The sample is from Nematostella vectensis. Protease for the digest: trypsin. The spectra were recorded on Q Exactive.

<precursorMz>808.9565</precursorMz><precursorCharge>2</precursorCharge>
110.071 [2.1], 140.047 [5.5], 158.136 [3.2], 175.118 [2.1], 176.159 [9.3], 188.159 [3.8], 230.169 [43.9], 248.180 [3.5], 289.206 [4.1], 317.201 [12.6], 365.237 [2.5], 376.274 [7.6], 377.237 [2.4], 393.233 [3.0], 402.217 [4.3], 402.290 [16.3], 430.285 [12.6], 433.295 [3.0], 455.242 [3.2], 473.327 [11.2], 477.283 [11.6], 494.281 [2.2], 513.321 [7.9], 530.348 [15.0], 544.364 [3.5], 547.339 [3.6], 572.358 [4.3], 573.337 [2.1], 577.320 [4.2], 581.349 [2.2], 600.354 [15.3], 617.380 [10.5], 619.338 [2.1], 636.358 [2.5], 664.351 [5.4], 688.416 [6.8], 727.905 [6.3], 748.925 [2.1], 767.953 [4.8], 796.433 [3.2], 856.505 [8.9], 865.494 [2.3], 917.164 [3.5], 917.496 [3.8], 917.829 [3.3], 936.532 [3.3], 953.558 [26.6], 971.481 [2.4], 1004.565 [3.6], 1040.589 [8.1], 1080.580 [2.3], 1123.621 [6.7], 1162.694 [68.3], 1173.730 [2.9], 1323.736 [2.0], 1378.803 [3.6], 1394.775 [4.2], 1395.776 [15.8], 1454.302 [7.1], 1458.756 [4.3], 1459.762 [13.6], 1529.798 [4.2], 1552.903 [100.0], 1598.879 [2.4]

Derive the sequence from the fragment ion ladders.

The precursor, m/z 808.9565 with charge state 2+, has neutral mass 1615.898 Da.

The y ladder begins at 19.018 (water plus a proton) and is read from the C-terminus:
y1 376.274: +357.256 = K(+229.16)
y2 473.327: +97.053 = P
y3 530.348: +57.021 = G
y4 617.380: +87.032 = S
y5 688.416: +71.036 = A
y7 856.505: +168.089 = possibly A + P (order not shown)
y8 953.558: +97.053 = P
y9 1040.589: +87.031 = S
From the end of the y ladder to the whole peptide (MH+): 576.32 = a gap (residues unknown)

Start at 1.007 (a proton) and follow the b series from the N-terminus:
b1 317.201: +316.194 = S with the terminal +229.16
b2 430.285: +113.084 = L/I
b3 577.320: +147.035 = M(+15.99)
b4 664.351: +87.031 = S

These singly charged ions give only part of the sequence: (+229.16)-SLM(+15.99)SP{168.089}ASGPK(+229.16). Mass does not tell L from I, so L stands for either.

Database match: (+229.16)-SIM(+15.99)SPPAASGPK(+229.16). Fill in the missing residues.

168.089 = PA (calculated 168.090)
Whole peptide: calculated 1615.901 Da, measured 1615.898.

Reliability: very strong
Interpreted peaks:
376.274	y1
473.327	y2
530.348	y3
617.380	y4
688.416	y5
856.505	y7
953.558	y8
477.283	y8^2+
1040.589	y9
317.201	b1
430.285	b2
577.320	b3
664.351	b4
513.321	y3-17
600.354	y4-17
936.532	y8-17
1123.621	y10-64
865.494	b7-64
1080.580	b10-64
289.206	a1
402.290	a2
636.358	a4
230.169	whole tag